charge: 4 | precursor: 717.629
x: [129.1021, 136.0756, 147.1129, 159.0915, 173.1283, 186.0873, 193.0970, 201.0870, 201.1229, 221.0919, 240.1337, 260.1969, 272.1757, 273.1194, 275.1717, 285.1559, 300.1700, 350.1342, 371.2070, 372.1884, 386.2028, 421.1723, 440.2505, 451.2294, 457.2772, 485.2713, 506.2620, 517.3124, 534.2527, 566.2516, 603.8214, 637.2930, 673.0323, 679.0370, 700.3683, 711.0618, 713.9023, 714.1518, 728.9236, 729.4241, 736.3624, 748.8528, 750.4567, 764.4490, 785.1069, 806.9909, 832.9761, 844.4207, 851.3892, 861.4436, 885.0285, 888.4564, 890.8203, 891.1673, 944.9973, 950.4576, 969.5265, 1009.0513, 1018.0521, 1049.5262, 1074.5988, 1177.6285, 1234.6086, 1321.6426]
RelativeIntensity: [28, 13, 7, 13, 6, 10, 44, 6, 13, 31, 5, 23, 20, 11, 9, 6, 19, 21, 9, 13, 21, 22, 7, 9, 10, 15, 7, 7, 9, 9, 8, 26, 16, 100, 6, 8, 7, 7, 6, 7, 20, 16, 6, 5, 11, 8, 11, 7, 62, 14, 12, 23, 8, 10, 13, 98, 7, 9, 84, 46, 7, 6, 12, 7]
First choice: GYEALWLPGTDHAGIATQVRVEKDLK
Match probability: 0.90
Modifications: none
Molecular formula: C129H203N35O39
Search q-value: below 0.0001
From protein: Valine--tRNA ligase (valS, B2UMS7)
Observed mass: 2866.487 Da
Order not fixed by the main ion series: G1-Y2, G9-D11, G14-D24
Peak assignments: 147.1129 is y1 | 260.1969 is y2 | 728.9236 is y13²⁺ | 764.4490 is y14²⁺ | 832.9761 is y15²⁺ | 969.5265 is y18²⁺ | 1018.0521 is y19²⁺ | 679.0370 is y19³⁺ | 1074.5988 is y20²⁺ | 221.0919 is b2 | 350.1342 is b3 | 421.1723 is b4 | 534.2527 is b5 | 129.1021 is y1-H2O | 1009.0513 is y19-H2O²⁺ | 193.0970 is a2 | 506.2620 is a5 | 371.2070 is internal-ALW | 136.0756 is Y immonium | 159.0915 is W immonium | 729.4241 is y13²⁺+i
Likely also present: LSGQVVDVADFER, charge 2, m/z 717.86; its peaks: 201.1229 is b2 | 386.2028 is b4 | 451.2294 is y3 | 485.2713 is b5 | 637.2930 is y5 | 736.3624 is y6 | 851.3892 is y7 | 950.4576 is y8 | 1049.5262 is y9 | 1234.6086 is y11 | 1321.6426 is y12

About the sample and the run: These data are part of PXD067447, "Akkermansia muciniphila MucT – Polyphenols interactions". Taxon: Akkermansia muciniphila ATCC BAA-835. Sample details: strain: MucT (ATCC BAA-835); material: cells; medium: basal medium; treatment: vehicle control; time: 12 h. The digest was prepared with trypsin. Fragmentation by HCD; spectra measured on Orbitrap Exploris 480.